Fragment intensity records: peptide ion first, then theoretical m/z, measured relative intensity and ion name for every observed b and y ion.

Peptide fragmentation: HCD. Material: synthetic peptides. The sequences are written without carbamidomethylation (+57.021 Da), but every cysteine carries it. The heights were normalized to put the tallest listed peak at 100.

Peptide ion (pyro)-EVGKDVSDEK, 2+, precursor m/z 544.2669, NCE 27
147.113	21 "y1"
211.108	2 "b2"
276.155	100 "y2"
391.182	4 "y3"
396.224	4 "b4"
410.706	3 "y7^2+"
439.217	16 "y8^2+"
478.214	14 "y4"
511.251	14 "b5"
577.283	11 "y5"
610.320	10 "b6"
692.310	16 "y6"
697.352	2 "b7"
812.378	43 "b8"
877.426	2 "y8"
941.421	5 "b9"

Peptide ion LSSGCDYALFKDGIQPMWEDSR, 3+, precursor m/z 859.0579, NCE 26
175.119	4 "y1"
201.123	13 "b2"
262.151	19 "y2"
377.178	4 "y3"
460.700	28 "y7^2+"
506.221	8 "y4"
620.234	4 "b6"
692.300	16 "y5"
707.819	5 "b13^2+"
731.343	11 "y12^2+"
764.361	3 "b14^2+"
783.298	4 "b7"
804.877	16 "y13^2+"
823.340	8 "y6"
854.335	5 "b8"
861.419	16 "y14^2+"
896.938	23 "y15^2+"
920.393	100 "y7"
967.419	7 "b9"
978.470	15 "y16^2+"
1035.983	24 "y17^2+"
1048.452	19 "y8"
1114.487	4 "b10"
1115.998	11 "y18^2+"
1144.509	23 "y19^2+"
1161.536	3 "y9"
1188.025	53 "y20^2+"
1218.557	7 "y10"
1231.541	31 "y21^2+"
1333.584	8 "y11"
1527.715	4 "b14"
1655.773	4 "b15"

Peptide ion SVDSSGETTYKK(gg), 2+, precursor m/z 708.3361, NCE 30
187.108	72 "b2"
261.156	33 "y1"
302.135	52 "b3"
389.167	13 "b4"
389.251	50 "y2"
514.256	7 "y8^2+"
552.314	30 "y3"
557.772	9 "y9^2+"
615.286	27 "y10^2+"
653.362	33 "y4"
664.820	9 "y11^2+"
754.409	58 "y5"
883.452	28 "y6"
940.473	83 "y7"
1027.505	56 "y8"
1114.537	44 "y9"
1229.564	100 "y10"